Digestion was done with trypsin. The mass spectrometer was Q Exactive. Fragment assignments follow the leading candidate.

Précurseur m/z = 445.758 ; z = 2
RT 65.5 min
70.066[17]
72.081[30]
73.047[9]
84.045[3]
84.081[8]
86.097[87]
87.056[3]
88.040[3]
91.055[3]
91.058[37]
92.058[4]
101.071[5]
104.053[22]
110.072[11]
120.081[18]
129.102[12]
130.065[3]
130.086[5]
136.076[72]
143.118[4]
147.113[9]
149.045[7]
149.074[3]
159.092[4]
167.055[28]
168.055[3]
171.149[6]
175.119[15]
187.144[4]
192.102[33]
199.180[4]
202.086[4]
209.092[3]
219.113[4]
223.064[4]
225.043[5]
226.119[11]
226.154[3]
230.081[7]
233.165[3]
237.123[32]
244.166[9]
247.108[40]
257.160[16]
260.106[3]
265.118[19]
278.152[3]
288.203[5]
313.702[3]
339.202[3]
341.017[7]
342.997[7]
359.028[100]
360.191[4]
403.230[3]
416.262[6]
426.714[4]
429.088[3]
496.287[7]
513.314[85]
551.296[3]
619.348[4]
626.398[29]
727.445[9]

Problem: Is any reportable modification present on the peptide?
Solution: No, none.

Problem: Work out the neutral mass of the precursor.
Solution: From (m/z − 1.00728) × 2 we get 889.501 Da.

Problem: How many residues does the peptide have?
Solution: The peptide is 7 residues long.

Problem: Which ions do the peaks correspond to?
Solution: y1 = 175.119, y2 = 288.203, y3 = 416.262, y4 = 513.314, y4++ = 257.160, y5 = 626.398, y5++ = 313.702, y6 = 727.445, b2 = 265.118, y4-NH3 = 496.287, b2-H2O = 247.108, b3-H2O = 360.191, a2 = 237.123, int PQ = 226.119, int LPQ = 339.202, imm. P = 70.066, imm. Q-NH3 = 84.045, imm. L/I = 86.097, imm. Q = 101.071, imm. Y = 136.076

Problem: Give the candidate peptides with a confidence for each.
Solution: YTLPQLR
Est. probability: 99%

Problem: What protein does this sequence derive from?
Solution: Protein disulfide-isomerase A5 (pdia5, A0A8C4E1I1), residues 380 to 386.

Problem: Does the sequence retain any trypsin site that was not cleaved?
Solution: No, none.

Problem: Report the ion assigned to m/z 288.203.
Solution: m/z 288.203 is identified as y2, representing the last 2 residues (LR), charge 1+.

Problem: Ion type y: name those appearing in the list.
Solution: y1, y2, y3, y4, y5 and y6.